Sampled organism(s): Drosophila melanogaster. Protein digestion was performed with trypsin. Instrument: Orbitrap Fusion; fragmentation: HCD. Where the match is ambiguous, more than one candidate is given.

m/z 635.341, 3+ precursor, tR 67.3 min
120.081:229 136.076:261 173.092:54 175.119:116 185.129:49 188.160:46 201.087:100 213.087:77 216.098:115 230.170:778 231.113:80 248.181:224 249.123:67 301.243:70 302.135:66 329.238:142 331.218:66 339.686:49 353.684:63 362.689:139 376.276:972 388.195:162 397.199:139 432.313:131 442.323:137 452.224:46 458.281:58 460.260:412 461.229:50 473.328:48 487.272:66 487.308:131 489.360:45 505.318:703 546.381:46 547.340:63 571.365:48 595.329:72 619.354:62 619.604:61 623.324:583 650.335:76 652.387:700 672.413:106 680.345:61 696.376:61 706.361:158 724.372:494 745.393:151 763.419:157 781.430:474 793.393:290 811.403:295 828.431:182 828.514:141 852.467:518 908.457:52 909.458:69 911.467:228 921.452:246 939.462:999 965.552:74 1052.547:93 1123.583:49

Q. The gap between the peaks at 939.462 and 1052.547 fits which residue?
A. The separation is 113.085, consistent with leucine or isoleucine (L/I) at residue mass 113.084.

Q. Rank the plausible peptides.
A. (+229.16)-TEYTSQIAEFEK(+229.16)
P(correct): 0.99

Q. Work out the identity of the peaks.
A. b6+ 939.462, y1+ 376.276, tag ion 230.170, y2+ 505.318, y3+ 652.387, b3+ 623.324, y5+ 852.467, b4+ 724.372, y4+ 781.430, b2+ 460.260, b5+ 811.403, b5-H2O+ 793.393, imm. Y 136.076, b6-H2O+ 921.452, imm. F 120.081, a6+ 911.467, b4-H2O+ 706.361, y4-H2O+ 763.419, y2-H2O+ 487.308, int(SQ) 216.098, int(AE) 201.087, b7+ 1052.547, y6+ 965.552, a3+ 595.329, b1+ 331.218, a4+ 696.376, int(AE-CO) 173.092, int(IA) 185.129, b8+ 1123.583